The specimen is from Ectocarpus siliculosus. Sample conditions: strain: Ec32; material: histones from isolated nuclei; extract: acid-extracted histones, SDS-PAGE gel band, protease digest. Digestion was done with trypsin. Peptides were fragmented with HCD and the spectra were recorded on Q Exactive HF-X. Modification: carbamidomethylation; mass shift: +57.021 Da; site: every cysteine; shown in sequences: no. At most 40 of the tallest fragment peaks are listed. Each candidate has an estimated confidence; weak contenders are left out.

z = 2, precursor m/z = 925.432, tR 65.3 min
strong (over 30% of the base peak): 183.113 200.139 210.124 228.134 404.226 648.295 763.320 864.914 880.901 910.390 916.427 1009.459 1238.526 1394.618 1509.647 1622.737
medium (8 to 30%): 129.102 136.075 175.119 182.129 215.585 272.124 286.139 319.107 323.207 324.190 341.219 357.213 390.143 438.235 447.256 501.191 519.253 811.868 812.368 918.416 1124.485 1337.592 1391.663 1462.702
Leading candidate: QVLN(deam)GVNDVFDEDTQR [high, 99%]
PTMs: deamidation on N4
Chemical formula: C77H120N22O31
Calculated mass: 1848.8490 Da
Bond coverage: 13 of 15
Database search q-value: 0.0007
Observed mass: 1848.849 Da
Order not fixed by the main ion series: Q1-V2, T14-Q15
Fragment annotation: 175.12 [y1], 200.14 [a2], 210.12 [b2-H2O], 228.13 [b2], 272.12 [internal N(deam)GV], 286.14 [internal LN(deam)G], 323.21 [b3-H2O], 324.19 [b3-NH3], 341.22 [b3], 404.23 [y3], 438.24 [b4-H2O], 519.25 [y4], 648.30 [y5], 763.32 [y6], 811.87 [y14(2+)], 812.37 [y14(2+) iso1], 910.39 [y7], 916.43 [p-H2O(2+)], 1009.46 [y8], 1124.49 [y9], 1238.53 [y10], 1337.59 [y11], 1394.62 [y12], 1509.65 [y13], 1622.74 [y14]